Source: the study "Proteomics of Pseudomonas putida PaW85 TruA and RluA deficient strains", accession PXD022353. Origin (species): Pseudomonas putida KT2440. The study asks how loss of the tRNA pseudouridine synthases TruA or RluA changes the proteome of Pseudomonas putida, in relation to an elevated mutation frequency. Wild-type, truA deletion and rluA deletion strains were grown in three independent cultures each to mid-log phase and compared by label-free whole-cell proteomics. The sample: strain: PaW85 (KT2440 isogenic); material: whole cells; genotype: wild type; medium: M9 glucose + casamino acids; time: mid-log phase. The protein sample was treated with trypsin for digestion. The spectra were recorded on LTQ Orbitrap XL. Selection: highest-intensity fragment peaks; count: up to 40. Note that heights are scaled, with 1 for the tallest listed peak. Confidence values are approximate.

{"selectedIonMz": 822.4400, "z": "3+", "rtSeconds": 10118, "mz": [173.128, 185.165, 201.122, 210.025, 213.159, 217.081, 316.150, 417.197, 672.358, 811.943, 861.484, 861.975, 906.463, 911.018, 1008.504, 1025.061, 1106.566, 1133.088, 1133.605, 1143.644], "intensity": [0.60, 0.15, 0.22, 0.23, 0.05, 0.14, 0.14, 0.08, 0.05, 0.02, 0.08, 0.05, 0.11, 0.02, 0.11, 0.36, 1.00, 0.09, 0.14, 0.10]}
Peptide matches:
1. SLDTPMVVLGTAHPVKFPEAVEK 90%
PTMs: none; Elemental formula: C112H181N27O33S; Calculated mass: 2464.3036 Da; Precursor error: -2.2 ppm; Cleavages seen: 8 of 22; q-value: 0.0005; Protein match: Threonine synthase (thrC, Q88MU7); Precursor neutral mass: 2464.298 Da
Peaks accounted for: 173.128 (a2) | 185.165 (int. VL-CO) | 201.122 (b2) | 213.159 (int. VL) | 217.081 (int. DT) | 316.150 (b3) | 417.197 (b4) | 672.358 (y6) | 811.943 (y15^2) | 861.484 (y16^2) | 911.018 (y17^2) | 1025.061 (y19^2) | 1133.088 (y21^2) | 1143.644 (y10)